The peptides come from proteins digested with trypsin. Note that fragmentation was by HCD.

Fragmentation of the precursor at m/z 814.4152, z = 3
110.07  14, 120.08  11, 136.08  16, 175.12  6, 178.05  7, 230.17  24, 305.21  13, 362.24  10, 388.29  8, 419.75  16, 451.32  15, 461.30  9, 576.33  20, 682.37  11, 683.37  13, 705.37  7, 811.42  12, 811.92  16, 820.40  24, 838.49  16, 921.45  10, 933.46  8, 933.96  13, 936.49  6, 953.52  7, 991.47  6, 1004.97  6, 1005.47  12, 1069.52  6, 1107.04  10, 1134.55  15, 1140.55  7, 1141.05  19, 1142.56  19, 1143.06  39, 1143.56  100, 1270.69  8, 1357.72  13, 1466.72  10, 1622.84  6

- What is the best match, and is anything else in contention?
  [TMTpro]-GVN[Deamidated]EDTYSGFLDC[Carbamidomethyl]ARK[TMTpro] (secure)

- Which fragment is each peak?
  120.08 (immonium F), 136.08 (immonium Y), 305.21 (intact tag), 362.24 (b1), 419.75 (y4++), 451.32 (y1), 461.30 (b2), 576.33 (b3), 705.37 (b4), 811.42 (y11++), 811.92 (y11++ 13C), 820.40 (b5), 838.49 (y4), 921.45 (b6), 933.46 (y13++), 933.96 (y13++ 13C), 936.49 (y5-NH3), 953.52 (y5), 1270.69 (y8), 1357.72 (y9)

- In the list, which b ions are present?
  b1, b2, b3, b4, b5 and b6.

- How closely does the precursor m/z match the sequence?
  The calculated m/z comes out at 814.4136, for an error of +2.0 ppm.

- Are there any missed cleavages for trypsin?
  1: after R15.

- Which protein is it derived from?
  Mitochondrial glutamate carrier 1 (Slc25a22, Q9D6M3, Mus musculus), residues 259 to 274.